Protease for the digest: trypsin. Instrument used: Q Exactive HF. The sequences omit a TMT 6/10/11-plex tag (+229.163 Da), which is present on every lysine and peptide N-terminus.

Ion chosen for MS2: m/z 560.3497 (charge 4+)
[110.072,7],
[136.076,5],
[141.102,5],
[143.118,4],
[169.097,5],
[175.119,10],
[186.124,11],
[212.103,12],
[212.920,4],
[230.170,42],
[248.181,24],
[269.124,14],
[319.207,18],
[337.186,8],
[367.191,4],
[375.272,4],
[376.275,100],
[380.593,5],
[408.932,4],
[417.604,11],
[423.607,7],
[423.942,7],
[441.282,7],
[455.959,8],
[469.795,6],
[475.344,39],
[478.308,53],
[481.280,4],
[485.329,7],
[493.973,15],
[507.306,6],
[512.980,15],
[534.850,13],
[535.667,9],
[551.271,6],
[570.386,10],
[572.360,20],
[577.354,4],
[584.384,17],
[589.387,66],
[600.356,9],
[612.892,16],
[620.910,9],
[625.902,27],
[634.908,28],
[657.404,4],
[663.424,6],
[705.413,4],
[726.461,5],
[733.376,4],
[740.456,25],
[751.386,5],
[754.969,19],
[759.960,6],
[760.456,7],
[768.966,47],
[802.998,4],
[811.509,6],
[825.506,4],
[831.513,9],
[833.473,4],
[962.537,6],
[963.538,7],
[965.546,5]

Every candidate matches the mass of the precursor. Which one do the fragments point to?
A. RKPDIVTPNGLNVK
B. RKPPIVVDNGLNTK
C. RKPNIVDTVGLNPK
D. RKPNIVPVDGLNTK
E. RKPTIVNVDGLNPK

A, RKPDIVTPNGLNVK. Matching the b and y ions to the spectrum gives 15 for A, 1 for B, 1 for C, 1 for D and 1 for E.

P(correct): 98%
Ion assignments:
  376.28 y1
  475.34 y2
  589.39 y3
  478.31 b4++
  319.21 b4+++
  534.85 b5++
  584.38 b6++
  634.91 b7++
  423.61 b7+++
  455.96 b8+++
  740.46 b9++
  493.97 b9+++
  768.97 b10++
  512.98 b10+++
  825.51 b11++
  572.36 y3-NH3
  469.80 b4-NH3++
  625.90 b7-H2O++
  759.96 b10-H2O++
  760.46 b10-NH3++
  212.10 internal PN
  269.12 internal PNG
  230.17 tag ion
  423.94 b7+++ 13C